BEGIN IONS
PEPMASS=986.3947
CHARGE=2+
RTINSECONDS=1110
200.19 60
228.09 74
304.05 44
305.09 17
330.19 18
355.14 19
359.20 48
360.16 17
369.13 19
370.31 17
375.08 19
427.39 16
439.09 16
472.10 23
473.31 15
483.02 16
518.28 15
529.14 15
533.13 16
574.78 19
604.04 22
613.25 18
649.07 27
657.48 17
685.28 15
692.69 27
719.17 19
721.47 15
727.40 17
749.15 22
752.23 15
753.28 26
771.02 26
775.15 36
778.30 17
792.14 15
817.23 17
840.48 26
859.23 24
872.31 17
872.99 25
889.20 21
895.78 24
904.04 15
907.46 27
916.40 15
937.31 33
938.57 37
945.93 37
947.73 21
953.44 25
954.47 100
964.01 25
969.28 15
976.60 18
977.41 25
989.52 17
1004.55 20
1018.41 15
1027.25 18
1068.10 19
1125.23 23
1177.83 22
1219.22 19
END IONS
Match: NIMLDC(cam)GM(ox)HMGYNDER [0.50]; or NIMLDC(cam)GMHM(ox)GYNDER [0.35]
The site of the modification is ambiguous.
Protein match: Integrator complex subunit 11 (IntS11, Q9VAH9)
Species: Drosophila melanogaster
Marked peaks for the first candidate: 304.05 is y_2 | 533.13 is y_4 | 753.28 is y_6 | 613.25 is y_10 2+ | 872.99 is y_14 2+ | 228.09 is b_2 | 359.20 is b_3 | 472.10 is b_4 | 200.19 is a_2 | 719.17 is a_6 | 977.41 is precursor-H2O 2+

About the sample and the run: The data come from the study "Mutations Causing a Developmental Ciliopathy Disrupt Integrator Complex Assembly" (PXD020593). The study's record names Drosophila melanogaster and Homo sapiens. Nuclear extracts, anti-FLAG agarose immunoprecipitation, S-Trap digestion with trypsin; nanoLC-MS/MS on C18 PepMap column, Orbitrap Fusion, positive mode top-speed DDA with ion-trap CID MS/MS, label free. For digestion, trypsin was used. Measurements were performed with Orbitrap Fusion as the instrument. Fragment m/z values are accurate only to about 0.5.